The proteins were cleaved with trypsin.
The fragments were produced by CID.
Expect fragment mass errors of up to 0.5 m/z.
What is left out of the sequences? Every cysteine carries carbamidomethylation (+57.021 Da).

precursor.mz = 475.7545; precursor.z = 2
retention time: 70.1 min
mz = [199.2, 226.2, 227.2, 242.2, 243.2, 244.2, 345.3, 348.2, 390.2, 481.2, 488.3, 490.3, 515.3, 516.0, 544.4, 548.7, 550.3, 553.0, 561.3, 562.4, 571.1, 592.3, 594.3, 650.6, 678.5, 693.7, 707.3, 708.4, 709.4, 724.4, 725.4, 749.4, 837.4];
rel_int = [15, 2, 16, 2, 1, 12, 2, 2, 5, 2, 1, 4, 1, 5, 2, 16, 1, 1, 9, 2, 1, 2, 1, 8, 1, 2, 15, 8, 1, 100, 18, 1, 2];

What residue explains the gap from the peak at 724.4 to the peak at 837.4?
Measured gap 113.0 versus residue mass 113.1: a match to leucine or isoleucine (L/I).

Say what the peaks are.
- 199.2: a2
- 226.2: y2-H2O
- 227.2: b2
- 244.2: y2
- 390.2: b3
- 490.3: y4
- 544.4: y5-NH3
- 561.3: y5
- 562.4: y5 isotope
- 592.3: b5
- 707.3: b6
- 708.4: b6 isotope
- 724.4: y6
- 725.4: y6 isotope
- 837.4: y7

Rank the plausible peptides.
IIYAMDPK
Est. probability: 99%
Also possible: none in contention

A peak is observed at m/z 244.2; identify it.
The peak at m/z 244.2 is the ion y2, which here means the last 2 residues (PK), charge 1+.

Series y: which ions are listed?
y2, y4, y5, y6 and y7.

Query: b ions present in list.
b2, b3, b5 and b6.